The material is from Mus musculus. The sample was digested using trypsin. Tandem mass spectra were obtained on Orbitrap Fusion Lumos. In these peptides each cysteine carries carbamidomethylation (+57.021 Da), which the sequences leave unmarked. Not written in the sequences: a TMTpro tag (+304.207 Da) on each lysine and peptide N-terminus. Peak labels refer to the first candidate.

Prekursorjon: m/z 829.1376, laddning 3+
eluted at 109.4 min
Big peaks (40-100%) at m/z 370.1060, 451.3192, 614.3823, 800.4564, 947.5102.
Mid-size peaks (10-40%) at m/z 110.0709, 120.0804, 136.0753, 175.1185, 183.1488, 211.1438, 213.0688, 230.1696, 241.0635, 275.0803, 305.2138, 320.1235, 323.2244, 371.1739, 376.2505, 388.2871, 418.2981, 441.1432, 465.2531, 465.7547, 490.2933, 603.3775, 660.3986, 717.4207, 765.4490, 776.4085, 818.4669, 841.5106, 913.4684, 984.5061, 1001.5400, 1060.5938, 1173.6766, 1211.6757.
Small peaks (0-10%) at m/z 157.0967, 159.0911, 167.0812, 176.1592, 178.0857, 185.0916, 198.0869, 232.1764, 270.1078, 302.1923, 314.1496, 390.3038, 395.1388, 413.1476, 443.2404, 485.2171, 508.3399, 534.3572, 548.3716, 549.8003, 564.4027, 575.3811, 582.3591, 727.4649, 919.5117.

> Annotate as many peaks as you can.
451.3192 [y1 +K], 614.3823 [y2 +Y], 727.4649 [y3 +I], 841.5106 [y4 +N], 1001.5400 [y5 +C], 1211.6757 [y7 +PL], 376.2505 [b1 +A], 490.2933 [b2 +N], 603.3775 [b3 +L], 660.3986 [b4 +G], 717.4207 [b5 +G], 818.4669 [b6 +T], 947.5102 [b7 +E], 1060.5938 [b8 +I], 1173.6766 [b9 +L], 984.5061 [y5-NH3], 800.4564 [b6-H2O], 575.3811 [a3], 919.5117 [a7], 183.1488 [internal PL-CO], 211.1438 [internal PL], 275.0803 [internal CN], 371.1739 [internal PLC], 485.2171 [internal PLCN], 136.0753 [Y immonium], 305.2138 [tag ion]

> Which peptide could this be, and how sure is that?
ANLGGTEILTPLCNIYK (confident, 99%)

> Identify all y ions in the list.
y1, y2, y3, y4, y5 and y7.

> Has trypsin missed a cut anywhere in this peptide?
Zero.

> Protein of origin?
von Willebrand factor A domain-containing protein 5A (Vwa5a, Q99KC8), residues 362 to 378.

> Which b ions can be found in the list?
b1, b2, b3, b4, b5, b6, b7, b8 and b9.